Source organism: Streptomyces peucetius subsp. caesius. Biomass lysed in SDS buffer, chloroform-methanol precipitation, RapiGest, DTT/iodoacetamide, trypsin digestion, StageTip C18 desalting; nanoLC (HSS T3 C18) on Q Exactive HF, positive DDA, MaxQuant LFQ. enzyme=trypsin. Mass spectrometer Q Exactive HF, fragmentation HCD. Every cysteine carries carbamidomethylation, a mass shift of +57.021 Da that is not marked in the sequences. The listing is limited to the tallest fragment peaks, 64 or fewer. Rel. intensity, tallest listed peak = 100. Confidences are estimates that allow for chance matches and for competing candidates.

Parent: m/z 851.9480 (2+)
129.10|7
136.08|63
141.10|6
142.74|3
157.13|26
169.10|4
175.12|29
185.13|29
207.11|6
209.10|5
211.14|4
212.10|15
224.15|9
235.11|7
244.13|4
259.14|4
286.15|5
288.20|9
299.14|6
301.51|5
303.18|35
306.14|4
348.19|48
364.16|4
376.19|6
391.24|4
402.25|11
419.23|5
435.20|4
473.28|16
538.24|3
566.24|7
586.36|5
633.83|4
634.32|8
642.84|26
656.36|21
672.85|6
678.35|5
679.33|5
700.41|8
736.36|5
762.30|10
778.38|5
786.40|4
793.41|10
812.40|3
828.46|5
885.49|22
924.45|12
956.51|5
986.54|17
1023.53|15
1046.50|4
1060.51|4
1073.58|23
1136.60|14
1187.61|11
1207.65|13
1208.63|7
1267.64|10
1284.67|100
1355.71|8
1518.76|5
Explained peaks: 175.12 (y1), 303.18 (y2), 402.25 (y3), 473.28 (y4), 586.36 (y5), 700.41 (y6), 828.46 (y7), 885.49 (y8), 986.54 (y9), 1073.58 (y10), 1187.61 (y11), 1284.67 (y12), 642.84 (y12++), 1355.71 (y13), 678.35 (y13++), 1518.76 (y14), 185.13 (b2), 348.19 (b3), 419.23 (b4), 286.15 (y2-NH3), 1267.64 (y12-NH3), 633.83 (y12-H2O++), 634.32 (y12-NH3++), 157.13 (a2), 391.24 (a4), 141.10 (internal AP-CO), 169.10 (internal AP), 207.11 (internal YA-CO), 212.10 (internal PN), 235.11 (internal YA), 299.14 (internal PNS), 136.08 (imm. Y)
Proposed peptide: AIYAPNSTGQNLAVQR (confidence 99%)
Modifications: none | Chemical formula: C73H119N23O24 | Precursor error: +0.9 ppm | Intensity explained: 72% | Bond coverage: 14 of 15 | Measured neutral mass: 1701.881 Da